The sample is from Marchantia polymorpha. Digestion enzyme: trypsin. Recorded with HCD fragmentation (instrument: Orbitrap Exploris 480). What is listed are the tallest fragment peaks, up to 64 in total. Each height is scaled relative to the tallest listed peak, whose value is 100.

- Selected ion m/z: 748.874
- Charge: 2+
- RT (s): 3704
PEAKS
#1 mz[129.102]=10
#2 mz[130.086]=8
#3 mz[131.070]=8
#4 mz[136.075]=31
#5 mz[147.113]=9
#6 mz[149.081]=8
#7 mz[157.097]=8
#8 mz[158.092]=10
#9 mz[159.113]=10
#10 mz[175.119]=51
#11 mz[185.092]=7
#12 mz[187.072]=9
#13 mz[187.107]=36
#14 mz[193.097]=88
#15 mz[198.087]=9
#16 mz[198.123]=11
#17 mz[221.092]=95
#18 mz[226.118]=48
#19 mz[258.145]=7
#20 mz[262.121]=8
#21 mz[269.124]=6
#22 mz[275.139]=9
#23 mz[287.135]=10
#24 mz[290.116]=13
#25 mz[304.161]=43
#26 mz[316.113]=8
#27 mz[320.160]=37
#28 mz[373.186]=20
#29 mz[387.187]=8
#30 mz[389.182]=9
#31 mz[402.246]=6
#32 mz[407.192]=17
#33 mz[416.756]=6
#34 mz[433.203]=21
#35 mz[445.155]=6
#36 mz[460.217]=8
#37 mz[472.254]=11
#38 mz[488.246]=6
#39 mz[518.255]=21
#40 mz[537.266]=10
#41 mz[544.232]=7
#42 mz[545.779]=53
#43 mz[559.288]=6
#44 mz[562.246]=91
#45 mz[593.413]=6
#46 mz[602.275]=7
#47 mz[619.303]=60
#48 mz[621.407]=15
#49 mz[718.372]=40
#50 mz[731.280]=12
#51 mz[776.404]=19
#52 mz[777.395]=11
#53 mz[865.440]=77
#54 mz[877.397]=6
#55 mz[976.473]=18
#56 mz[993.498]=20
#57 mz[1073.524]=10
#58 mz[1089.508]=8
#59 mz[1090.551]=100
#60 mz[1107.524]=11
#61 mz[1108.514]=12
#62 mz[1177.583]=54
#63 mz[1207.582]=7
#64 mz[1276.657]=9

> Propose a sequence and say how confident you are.
1. GYVSPQFVTNQEK (0.99)

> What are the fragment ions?
* 129.10 = y1-18
* 130.09 = y1-17
* 136.08 = immonium Y
* 147.11 = y1
* 157.10 = internal-SP-28
* 159.11 = internal-VS-28
* 185.09 = internal-SP
* 187.11 = internal-VS
* 193.10 = a2
* 198.12 = internal-PQ-28
* 221.09 = b2
* 226.12 = internal-PQ
* 258.15 = y2-18
* 320.16 = b3
* 373.19 = internal-PQF
* 387.19 = y3-17
* 389.18 = b4-18
* 407.19 = b4
* 460.22 = internal-SPQF
* 472.25 = internal-PQFV
* 488.25 = y8-18(2+)
* 518.26 = y4
* 537.27 = y9-17(2+)
* 545.78 = y9(2+)
* 602.28 = y5-17
* 619.30 = y5
* 718.37 = y6
* 865.44 = y7
* 976.47 = y8-17
* 993.50 = y8
* 1073.52 = y9-17
* 1090.55 = y9
* 1177.58 = y10
* 1276.66 = y11

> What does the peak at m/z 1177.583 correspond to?
The ion y10 accounts for m/z 1177.583: the last 10 residues (SPQFVTNQEK), charge 1+.